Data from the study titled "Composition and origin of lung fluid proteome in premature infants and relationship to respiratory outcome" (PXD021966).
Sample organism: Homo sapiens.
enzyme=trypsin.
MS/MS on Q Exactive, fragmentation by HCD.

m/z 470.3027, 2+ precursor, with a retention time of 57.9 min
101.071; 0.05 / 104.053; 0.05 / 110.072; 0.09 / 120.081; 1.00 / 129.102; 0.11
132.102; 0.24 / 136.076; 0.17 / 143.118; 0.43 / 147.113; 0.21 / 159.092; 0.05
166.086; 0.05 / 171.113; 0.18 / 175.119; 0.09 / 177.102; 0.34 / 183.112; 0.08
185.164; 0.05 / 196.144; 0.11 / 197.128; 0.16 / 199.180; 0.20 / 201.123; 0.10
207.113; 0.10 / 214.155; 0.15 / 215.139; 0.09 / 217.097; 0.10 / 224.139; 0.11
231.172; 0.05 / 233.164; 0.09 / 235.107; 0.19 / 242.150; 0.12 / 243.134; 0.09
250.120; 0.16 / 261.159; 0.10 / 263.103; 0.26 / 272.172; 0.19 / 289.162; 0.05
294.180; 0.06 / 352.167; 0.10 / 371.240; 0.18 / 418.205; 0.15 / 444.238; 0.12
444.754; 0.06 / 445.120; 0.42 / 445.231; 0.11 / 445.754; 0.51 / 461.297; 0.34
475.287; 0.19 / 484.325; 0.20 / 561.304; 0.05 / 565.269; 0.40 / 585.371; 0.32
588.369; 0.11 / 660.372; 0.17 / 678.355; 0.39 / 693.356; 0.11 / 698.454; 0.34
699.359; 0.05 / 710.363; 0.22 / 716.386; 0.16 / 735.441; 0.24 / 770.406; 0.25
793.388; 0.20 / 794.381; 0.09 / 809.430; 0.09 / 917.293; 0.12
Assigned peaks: y6 at 698.454, p-H2O²⁺ at 461.297, y5 at 585.371, y4 at 484.325, y2 at 272.172, y3 at 371.240, a2 at 214.155, b2 at 242.150, b2-H2O at 224.139, y1 at 175.119, a1 at 101.071
Call: QLLTLVPR, 0.99
Modified residues: none | Elemental formula: C43H78N12O11 | Calculated monoisotopic mass: 938.5913 Da | Precursor error: -0.5 ppm | Bond coverage: 6 of 7 | From protein: Pulmonary surfactant-associated protein B (SFTPB, P07988) | Location: 345-352 | Protein's organism: Homo sapiens | Neutral mass: 938.591 Da | Peptide ends: one end was not made by the enzyme